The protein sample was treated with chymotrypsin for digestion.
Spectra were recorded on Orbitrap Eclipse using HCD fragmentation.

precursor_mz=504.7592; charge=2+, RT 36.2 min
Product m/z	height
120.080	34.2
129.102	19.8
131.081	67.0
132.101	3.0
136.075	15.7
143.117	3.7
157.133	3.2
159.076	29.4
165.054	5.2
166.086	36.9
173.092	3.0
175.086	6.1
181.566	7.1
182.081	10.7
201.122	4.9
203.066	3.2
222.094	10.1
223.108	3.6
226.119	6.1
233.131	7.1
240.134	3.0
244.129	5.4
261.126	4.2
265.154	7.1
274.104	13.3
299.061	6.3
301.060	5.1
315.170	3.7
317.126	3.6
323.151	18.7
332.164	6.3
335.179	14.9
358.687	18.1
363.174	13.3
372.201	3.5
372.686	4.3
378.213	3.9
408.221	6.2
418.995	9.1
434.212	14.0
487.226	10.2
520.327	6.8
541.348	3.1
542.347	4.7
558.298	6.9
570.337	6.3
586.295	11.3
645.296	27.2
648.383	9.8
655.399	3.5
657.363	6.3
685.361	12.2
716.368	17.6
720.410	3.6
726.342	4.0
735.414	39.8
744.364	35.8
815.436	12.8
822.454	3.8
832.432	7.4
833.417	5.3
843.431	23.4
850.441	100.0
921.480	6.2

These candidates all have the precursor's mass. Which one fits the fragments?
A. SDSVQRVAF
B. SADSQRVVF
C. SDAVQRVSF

Answer: B
Series b and y, matched ions: 4 for A, 14 for B and 6 for C.

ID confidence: 0.99
Annotated peaks: 166.086 = y1, 265.154 = y2, 520.327 = y4, 648.383 = y5, 735.414 = y6, 850.441 = y7, 921.480 = y8, 159.076 = b2, 274.104 = b3, 645.296 = b6, 323.151 = b6²⁺, 744.364 = b7, 372.686 = b7²⁺, 843.431 = b8, 832.432 = y7-H2O, 833.417 = y7-NH3, 131.081 = a2, 716.368 = a7, 815.436 = a8, 203.066 = internal-DS, 372.201 = internal-SQR, 487.226 = internal-DSQR, 120.080 = imm(F)